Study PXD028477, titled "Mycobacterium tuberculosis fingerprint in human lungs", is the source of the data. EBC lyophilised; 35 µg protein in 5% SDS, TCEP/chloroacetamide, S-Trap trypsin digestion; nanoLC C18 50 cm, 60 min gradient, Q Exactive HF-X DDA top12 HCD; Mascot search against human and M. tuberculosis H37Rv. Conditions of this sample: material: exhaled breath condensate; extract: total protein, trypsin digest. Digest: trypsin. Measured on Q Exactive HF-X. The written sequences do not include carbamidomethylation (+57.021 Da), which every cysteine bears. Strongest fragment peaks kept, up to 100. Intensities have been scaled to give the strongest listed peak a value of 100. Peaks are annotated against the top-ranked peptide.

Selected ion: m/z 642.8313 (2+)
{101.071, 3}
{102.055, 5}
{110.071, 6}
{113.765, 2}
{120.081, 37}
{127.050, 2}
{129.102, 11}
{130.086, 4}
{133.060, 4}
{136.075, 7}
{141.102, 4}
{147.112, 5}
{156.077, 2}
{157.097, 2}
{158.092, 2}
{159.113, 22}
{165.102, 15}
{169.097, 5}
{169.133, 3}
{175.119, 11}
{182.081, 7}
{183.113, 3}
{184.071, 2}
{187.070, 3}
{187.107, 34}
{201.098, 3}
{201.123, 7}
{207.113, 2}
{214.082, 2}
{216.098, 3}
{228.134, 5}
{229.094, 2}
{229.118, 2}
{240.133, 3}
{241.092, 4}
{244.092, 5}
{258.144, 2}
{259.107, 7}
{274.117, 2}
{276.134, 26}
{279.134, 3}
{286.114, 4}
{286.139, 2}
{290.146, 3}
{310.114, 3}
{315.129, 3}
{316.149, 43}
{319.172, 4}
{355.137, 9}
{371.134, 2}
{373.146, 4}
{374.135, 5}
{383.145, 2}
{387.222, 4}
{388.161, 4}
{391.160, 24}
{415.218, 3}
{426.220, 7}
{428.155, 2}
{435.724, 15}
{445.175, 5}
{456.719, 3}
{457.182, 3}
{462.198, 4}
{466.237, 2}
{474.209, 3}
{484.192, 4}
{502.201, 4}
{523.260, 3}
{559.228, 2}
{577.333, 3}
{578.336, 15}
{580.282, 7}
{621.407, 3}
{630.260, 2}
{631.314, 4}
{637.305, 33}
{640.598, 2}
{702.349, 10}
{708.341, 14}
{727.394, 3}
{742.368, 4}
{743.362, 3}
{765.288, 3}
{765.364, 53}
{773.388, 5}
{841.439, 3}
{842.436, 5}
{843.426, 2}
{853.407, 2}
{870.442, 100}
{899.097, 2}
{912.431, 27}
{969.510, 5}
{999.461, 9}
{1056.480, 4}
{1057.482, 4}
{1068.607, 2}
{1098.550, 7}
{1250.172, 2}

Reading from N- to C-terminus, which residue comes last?
Arginine, R.

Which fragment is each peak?
imm. E 102.055; y1-NH3 158.092; a2 159.113; b2-H2O 169.097; y1 175.119; b2 187.107; PAA internal 240.133; AEN internal 315.129; b3 316.149; a4 387.222; b4 415.218; y9^2 435.724; y6 631.314; y7 702.349; y8 773.388; y9-NH3 853.407; y9 870.442; y10 969.510; y11 1098.550

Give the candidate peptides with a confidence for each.
SVEVPAAAENAAR (99%)

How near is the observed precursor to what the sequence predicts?
Calc. m/z 642.8308, error +0.8 ppm.